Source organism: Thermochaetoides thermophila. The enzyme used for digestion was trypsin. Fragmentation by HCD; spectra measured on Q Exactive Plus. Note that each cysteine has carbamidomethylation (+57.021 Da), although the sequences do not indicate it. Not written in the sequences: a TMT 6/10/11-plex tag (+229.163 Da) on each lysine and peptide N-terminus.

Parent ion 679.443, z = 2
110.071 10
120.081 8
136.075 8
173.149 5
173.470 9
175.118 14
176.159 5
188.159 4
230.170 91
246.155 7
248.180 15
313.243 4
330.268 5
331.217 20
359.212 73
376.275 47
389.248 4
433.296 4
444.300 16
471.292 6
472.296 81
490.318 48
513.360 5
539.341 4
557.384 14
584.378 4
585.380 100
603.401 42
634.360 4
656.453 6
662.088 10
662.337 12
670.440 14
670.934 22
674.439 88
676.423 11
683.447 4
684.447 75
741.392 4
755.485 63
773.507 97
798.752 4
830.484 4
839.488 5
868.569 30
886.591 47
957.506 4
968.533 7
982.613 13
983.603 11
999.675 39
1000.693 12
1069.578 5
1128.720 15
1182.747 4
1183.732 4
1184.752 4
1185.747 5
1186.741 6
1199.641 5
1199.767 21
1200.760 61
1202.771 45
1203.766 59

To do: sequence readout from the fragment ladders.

A precursor at m/z 679.443 with charge 2+ means a neutral mass of 1356.871 Da.

y ladder, read from the C-terminal end, beginning with water plus a proton (19.018):
y1 376.275: +357.257 = K(+229.16)
y2 490.318: +114.043 = N
y3 603.401: +113.083 = L/I
y4 674.439: +71.038 = A
y5 773.507: +99.068 = V
y6 886.591: +113.084 = L/I
y7 999.675: +113.084 = L/I
Remainder from the last y ion to MH+: 358.20 = a mass that would fit E, after taking off the terminal +229.16

The b ladder begins at 1.007 (a proton) and is read from the N-terminus:
b1 359.212: +358.205 = a mass that would fit E, after taking off the terminal +229.16
b2 472.296: +113.084 = L/I
b3 585.380: +113.084 = L/I
b4 684.447: +99.067 = V
b5 755.485: +71.038 = A
b6 868.569: +113.084 = L/I
b7 982.613: +114.044 = N
The whole peptide (MH+ - H2O) lies 357.26 above the last b ion, matching K(+229.16)

From these steps alone: <gap 358.205>LLVALNK. Read L as L or I.

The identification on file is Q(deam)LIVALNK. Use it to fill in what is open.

(tmt)-Q(deam) accounts for the 358.205 gap (calc. 358.206).
The peptide's calculated mass is 1356.875 Da.

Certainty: confident, 99%
Peaks accounted for:
230.17  tag ion
331.22  a1
359.21  b1
376.28  y1
444.30  a2
472.30  b2
490.32  y2
557.38  a3
585.38  b3
603.40  y3
656.45  a4
670.44  prec-H2O(2+)
670.93  prec-NH3(2+)
674.44  y4
684.45  b4
755.49  b5
773.51  y5
868.57  b6
886.59  y6
982.61  b7
999.68  y7